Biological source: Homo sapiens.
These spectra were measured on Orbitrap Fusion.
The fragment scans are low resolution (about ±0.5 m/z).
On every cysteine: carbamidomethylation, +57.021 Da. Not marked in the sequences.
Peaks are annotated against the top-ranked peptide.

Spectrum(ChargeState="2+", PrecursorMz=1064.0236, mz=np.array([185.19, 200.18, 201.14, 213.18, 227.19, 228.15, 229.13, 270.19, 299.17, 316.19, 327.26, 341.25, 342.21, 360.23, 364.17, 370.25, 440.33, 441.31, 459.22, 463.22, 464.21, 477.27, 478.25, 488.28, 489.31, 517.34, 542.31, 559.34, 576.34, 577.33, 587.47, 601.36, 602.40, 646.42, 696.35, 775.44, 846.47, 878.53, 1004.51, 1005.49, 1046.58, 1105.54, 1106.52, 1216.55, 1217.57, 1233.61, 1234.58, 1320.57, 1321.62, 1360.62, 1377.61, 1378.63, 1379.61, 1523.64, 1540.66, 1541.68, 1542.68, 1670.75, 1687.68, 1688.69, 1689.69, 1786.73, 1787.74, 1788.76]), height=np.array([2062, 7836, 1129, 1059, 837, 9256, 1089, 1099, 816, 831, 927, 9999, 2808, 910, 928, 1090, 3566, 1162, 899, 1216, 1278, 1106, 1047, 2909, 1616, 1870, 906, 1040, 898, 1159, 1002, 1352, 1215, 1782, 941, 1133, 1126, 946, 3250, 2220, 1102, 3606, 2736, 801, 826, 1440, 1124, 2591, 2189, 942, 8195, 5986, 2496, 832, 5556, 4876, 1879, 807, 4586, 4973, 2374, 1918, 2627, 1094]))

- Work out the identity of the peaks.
  185.19 y1; 299.17 y2; 370.25 y3; 517.34 y4; 646.42 y5; 775.44 y6; 846.47 y7; 1004.51 y9; 1105.54 y10; 1233.61 y11; 1320.57 y12; 1377.61 y13; 1540.66 y14; 1687.68 y15; 1786.73 y16; 228.15 b2; 341.25 b3; 440.33 b4; 587.47 b5; 1216.55 y11-NH3; 1360.62 y13-NH3; 1523.64 y14-NH3; 1670.75 y15-NH3; 200.18 a2; 559.34 a5; 441.31 b4 iso1; 1106.52 y10 iso1; 1234.58 y11 iso1; 1321.62 y12 iso1; 1378.63 y13 iso1; 1541.68 y14 iso1; 1688.69 y15 iso1; 1787.74 y16 iso1

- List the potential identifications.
  NIIVFYGSQTGTAEEFANR(+10.01) (prob. 99%)

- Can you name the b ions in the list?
  b2, b3, b4 and b5.

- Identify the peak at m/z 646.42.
  The annotation at m/z 646.42 is y5, which stands for the last 5 residues (EFANR), charge 1+.

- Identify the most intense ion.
  Identity of m/z 341.25: b3 - the first 3 residues (NII), charge 1+.